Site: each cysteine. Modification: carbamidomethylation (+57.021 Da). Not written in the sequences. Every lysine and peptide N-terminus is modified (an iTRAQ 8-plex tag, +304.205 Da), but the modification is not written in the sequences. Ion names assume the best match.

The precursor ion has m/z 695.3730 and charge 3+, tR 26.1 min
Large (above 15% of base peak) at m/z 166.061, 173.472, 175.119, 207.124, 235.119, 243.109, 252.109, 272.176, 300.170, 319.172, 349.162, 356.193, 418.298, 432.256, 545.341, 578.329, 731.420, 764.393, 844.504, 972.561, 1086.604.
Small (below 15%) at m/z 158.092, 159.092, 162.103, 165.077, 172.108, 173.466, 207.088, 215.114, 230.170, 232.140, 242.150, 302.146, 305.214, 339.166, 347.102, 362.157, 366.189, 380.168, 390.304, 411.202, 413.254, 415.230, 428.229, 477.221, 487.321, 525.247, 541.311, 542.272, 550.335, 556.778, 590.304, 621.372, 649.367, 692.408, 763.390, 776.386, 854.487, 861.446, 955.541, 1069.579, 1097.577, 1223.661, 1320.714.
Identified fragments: 175.119 y1; 232.140 y2; 319.172 y3; 432.256 y4; 545.341 y5; 731.420 y6; 844.504 y7; 972.561 y8; 1086.604 y9; 1223.661 y10; 1320.714 y11; 418.298 b1; 578.329 b2; 649.367 b3; 764.393 b4; 861.446 b5; 556.778 b7++; 158.092 y1-NH3; 215.114 y2-NH3; 302.146 y3-NH3; 415.230 y4-NH3; 955.541 y8-NH3; 1069.579 y9-NH3; 390.304 a1; 550.335 a2; 621.372 a3; 207.124 internal PH-CO; 235.119 internal PH; 242.150 internal QI; 243.109 internal NQ; 252.109 internal HN; 272.176 internal IW-CO; 300.170 internal IW; 347.102 internal CAD; 349.162 internal PHN; 356.193 internal NQI; 380.168 internal HNQ; 413.254 internal IWI; 428.229 internal QIW; 477.221 internal PHNQ; 541.311 internal QIWI; 542.272 internal NQIW; 590.304 internal PHNQI; 776.386 internal PHNQIW; 159.092 immonium W; 305.214 whole tag
Leading candidate: LCADPHNQIWIISGR 99%
Explained intensity: 86%
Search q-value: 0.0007
From protein: Trehalose-phosphatase (TPS2, P31688)
Protein's organism: Saccharomyces cerevisiae
Neutral mass: 2083.097 Da
Stretches of unproven order: none

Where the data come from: Sample species: Saccharomyces cerevisiae. The digest was prepared with trypsin. Precursor fragmentation: HCD.